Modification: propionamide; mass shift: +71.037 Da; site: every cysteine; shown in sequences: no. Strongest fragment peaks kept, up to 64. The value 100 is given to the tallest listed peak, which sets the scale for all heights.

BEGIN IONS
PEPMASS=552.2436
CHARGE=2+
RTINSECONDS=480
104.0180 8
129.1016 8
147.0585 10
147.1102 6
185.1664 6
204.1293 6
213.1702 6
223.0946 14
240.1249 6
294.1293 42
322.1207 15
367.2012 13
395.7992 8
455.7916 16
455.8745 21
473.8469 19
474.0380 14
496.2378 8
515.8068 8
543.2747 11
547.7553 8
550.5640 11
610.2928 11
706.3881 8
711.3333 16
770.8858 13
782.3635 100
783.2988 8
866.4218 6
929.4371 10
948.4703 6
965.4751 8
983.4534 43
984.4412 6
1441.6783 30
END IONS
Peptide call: CFATNEYGK 0.99
Chemical formula: C48H70N12O16S | Theoretical neutral mass: 1102.4753 Da | Mass error: -2.4 ppm | Bonds covered: 7 of 8 | Measured neutral mass: 1102.473 Da
Marked peaks: 129.10 y1-18; 147.06 a1; 147.11 y1; 294.13 a2; 322.12 b2; 367.20 y3; 496.24 y4; 610.29 y5; 711.33 y6; 782.36 y7; 929.44 y8

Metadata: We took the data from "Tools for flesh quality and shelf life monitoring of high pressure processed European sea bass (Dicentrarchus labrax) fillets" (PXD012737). Sampled organism(s): Dicentrarchus labrax. Recorded for this sample: run type: pooled QC. The protein sample was treated with trypsin for digestion. Spectra from TripleTOF 5600.